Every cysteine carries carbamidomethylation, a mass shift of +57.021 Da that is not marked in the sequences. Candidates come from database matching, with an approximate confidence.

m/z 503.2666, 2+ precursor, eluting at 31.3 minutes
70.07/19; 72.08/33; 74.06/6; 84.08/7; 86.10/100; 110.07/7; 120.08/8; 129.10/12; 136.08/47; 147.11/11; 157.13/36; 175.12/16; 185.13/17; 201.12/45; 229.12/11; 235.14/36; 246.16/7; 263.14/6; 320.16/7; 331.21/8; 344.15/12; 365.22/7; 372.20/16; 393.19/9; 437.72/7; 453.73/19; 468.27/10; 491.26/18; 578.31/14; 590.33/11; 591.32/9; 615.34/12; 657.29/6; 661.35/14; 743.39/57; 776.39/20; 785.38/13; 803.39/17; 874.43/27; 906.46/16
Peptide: VYGAFHGVR (99%)
Mods: none; Formula: C47H68N14O11; Precursor error: -0.5 ppm; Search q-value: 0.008; Neutral mass: 1004.519 Da; Order not fixed by the main ion series: G7-V8
Peak identities:
y1 175.12
y3 331.21
y4 468.27
y5 615.34
y7 743.39
y7++ 372.20
y8 906.46
y8++ 453.73
b2 263.14
b3 320.16
a2 235.14
imm V 72.08
imm H 110.07
imm F 120.08
imm Y 136.08

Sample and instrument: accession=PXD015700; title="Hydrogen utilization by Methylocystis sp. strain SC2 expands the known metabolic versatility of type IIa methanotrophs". Sampled organism(s): Methylocystis hydrogenophila. Recorded for this sample: strain: SC2; material: cells. The proteins were cleaved with trypsin. Note that the instrument was Q Exactive.